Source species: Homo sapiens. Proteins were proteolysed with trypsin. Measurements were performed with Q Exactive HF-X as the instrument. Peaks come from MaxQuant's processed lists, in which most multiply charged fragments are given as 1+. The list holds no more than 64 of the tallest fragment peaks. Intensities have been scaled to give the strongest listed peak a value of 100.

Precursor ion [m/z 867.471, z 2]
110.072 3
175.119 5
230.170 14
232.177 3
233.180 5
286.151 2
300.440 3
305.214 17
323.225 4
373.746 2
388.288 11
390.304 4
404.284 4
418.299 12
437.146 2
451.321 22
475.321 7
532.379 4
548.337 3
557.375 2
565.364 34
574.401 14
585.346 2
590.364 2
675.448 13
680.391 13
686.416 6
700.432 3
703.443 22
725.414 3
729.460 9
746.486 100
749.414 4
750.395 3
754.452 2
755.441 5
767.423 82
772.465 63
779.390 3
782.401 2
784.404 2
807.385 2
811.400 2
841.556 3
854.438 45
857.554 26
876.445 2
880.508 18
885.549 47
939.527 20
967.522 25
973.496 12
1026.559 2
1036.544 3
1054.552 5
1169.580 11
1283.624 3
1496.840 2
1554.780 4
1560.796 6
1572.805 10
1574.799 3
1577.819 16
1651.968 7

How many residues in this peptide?
Peptide length = 9 residues.

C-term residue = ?
K = lysine.

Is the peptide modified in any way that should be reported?
Yes. To be listed: a TMTpro tag on the N-terminus, trioxidation on C4 and a TMTpro tag on K9.

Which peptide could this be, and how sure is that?
[TMTpro]-IREC[Trioxidation]ISDNK[TMTpro]
Reliability: 0.90

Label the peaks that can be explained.
286.151 -> int. RE | 305.214 -> cleaved tag | 390.304 -> a1+ | 418.299 -> b1+ | 437.146 -> int. REC[Trioxidation] | 451.321 -> y1+ | 548.337 -> y2-NH3+ | 557.375 -> b2-NH3+ | 565.364 -> y2+ | 574.401 -> b2+ | 675.448 -> a3+ | 680.391 -> y3+ | 686.416 -> b3-NH3+ | 703.443 -> b3+ | 749.414 -> y4-H2O+ | 750.395 -> y4-NH3+ | 767.423 -> y4+ | 854.438 -> b4+ | 880.508 -> y5+ | 939.527 -> a5+ | 967.522 -> b5+ | 1026.559 -> a6+ | 1036.544 -> b6-H2O+ | 1054.552 -> b6+ | 1169.580 -> b7+ | 1283.624 -> b8+

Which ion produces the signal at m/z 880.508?
It is y5+ at m/z 880.508: the last 5 residues (ISDNK), charge 1+.

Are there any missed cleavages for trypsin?
1, C-terminal to R2.